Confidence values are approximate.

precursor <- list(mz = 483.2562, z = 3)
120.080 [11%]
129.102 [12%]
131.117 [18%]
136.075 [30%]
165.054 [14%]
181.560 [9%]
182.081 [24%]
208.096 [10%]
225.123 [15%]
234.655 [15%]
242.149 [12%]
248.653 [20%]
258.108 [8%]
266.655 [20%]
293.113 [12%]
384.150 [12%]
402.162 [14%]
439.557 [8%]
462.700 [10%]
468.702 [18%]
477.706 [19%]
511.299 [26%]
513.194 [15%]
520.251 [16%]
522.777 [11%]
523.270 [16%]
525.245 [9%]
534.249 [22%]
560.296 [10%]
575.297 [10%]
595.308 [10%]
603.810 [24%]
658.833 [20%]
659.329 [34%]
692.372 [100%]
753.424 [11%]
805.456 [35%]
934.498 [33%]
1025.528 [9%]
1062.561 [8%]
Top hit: LQGSQELPREKY
Posterior probability: 99%
Close rivals: -
PTMs: none; Formula: C63H102N18O21; Calculated monoisotopic mass: 1446.7467 Da; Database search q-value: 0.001; Measured neutral mass: 1446.747 Da; Order not fixed by the main ion series: L1-Q2, P8-K11
Peak labels:
692.372,y5
805.456,y6
659.329,y11-NH3++
934.498,y7
136.075,Y immonium
511.299,int PREK
182.081,y1
603.810,y10++
658.833,y11-H2O++
523.270,y8-NH3++
225.123,b2-NH3
402.162,int GSQE
242.149,b2
522.777,y8-H2O++
575.297,y9++
258.108,int QE
1062.561,y8

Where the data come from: Biological source: Homo sapiens. Enzyme used for proteolysis: chymotrypsin. These are HCD spectra acquired on Orbitrap Eclipse.